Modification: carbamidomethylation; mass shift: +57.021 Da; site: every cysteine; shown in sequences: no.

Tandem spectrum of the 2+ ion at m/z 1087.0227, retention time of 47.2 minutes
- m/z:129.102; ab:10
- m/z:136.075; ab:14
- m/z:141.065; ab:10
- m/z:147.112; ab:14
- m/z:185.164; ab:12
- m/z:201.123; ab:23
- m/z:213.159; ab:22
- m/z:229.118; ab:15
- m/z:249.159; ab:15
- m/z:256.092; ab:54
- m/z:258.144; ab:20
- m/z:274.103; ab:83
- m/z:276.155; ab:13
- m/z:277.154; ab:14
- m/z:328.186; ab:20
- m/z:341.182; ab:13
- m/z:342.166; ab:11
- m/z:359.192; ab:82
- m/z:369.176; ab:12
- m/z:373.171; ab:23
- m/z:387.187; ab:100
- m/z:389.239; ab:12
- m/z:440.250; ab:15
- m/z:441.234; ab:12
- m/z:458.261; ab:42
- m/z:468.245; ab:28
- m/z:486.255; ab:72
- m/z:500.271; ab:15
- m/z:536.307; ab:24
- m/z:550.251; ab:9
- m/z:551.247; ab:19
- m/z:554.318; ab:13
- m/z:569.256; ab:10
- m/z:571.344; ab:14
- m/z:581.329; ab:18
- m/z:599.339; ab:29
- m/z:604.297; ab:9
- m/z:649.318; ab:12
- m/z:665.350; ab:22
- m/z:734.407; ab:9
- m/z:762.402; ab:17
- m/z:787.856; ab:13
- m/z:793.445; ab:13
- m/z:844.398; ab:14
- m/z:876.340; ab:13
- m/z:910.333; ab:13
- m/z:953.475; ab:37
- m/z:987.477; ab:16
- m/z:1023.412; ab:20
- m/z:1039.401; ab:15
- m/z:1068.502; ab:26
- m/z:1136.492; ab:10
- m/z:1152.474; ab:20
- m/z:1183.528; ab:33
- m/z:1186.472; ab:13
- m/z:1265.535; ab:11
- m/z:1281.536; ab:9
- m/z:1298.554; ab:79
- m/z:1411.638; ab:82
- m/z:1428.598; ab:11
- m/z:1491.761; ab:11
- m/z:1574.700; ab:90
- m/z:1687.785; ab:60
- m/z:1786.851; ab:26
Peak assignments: y1-H2O 129.10 | immonium Y 136.08 | b2-H2O 141.07 | y1 147.11 | int. IV-CO 185.16 | int. DI-CO 201.12 | int. IV 213.16 | int. DI 229.12 | int. LY-CO 249.16 | b3-H2O 256.09 | y2-H2O 258.14 | b3 274.10 | y2 276.16 | int. LY 277.15 | int. DIV 328.19 | a4 359.19 | b4-H2O 369.18 | b4 387.19 | y3 389.24 | a5 458.26 | b5-H2O 468.25 | b5 486.26 | y4 536.31 | a6 571.34 | b6-H2O 581.33 | b6 599.34 | y5 665.35 | a7 734.41 | b7 762.40 | y12^2 787.86 | y6 793.45 | y13^2 844.40 | y7 953.48 | y8 1068.50 | y9 1183.53 | y10-NH3 1281.54 | y10 1298.55 | y11 1411.64 | y12 1574.70 | y13 1687.79 | y14 1786.85
Proposed peptide: GTDIVLYIDDDCKEFLEK (prob. 0.99)
Modified residues: only the fixed ones
Formula: C96H149N21O34S
Calculated mass: 2172.0297 Da
Intensity explained: 81%
Backbone bonds with an ion: 15 of 17
Precursor neutral mass: 2172.031 Da
Order taken from the database: G1-D3

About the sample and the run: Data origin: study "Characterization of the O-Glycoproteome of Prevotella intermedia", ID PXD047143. The sample was prepared from Prevotella intermedia ATCC 25611 = DSM 20706. The sample: strain: ATCC 25611. Protease used: trypsin. The instrument used was Orbitrap Fusion Lumos.